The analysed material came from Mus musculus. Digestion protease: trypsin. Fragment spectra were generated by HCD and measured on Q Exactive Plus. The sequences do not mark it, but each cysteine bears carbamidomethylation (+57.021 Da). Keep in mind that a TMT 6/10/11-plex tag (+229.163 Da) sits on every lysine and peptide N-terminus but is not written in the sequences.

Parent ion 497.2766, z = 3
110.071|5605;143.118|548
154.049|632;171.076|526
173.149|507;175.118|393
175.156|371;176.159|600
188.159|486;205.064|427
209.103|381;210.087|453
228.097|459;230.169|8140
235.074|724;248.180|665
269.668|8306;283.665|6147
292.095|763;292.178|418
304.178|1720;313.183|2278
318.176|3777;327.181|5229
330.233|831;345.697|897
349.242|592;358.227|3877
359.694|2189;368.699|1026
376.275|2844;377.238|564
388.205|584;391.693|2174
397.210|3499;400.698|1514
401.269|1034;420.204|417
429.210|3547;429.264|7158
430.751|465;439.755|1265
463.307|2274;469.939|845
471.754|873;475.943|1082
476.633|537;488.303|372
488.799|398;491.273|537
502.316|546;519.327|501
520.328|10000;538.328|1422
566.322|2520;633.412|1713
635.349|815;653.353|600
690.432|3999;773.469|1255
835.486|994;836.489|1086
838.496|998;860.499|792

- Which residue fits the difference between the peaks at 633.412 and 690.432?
  Subtraction gives 57.020, which matches the residue mass of glycine (G) (57.021).

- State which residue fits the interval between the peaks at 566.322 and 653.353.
  The difference is 87.031, which corresponds to serine (S), residue mass 87.032.

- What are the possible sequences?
  - QAHSM(ox)GLGSK (very strong, 99%)

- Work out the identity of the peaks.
  imm. H 110.07
internal-M(ox)G 205.06
internal-AH 209.10
tag ion 230.17
internal-SM(ox) 235.07
b3(2+) 283.67
internal-SM(ox)G 292.10
b4-H2O(2+) 318.18
b4(2+) 327.18
a1 330.23
b1 358.23
y1 376.28
b5-H2O(2+) 391.69
b5(2+) 400.70
a2 401.27
b6-H2O(2+) 420.20
b6(2+) 429.21
b2 429.26
y2 463.31
precursor-CH4SO(3+) 475.94
precursor-H2O(3+) 491.27
y3-H2O 502.32
y3 520.33
a3 538.33
b3 566.32
y4 633.41
b4-H2O 635.35
b4 653.35
y5 690.43
y6-CH4SO 773.47
y7-CH4SO 860.50

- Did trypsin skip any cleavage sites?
  Zero.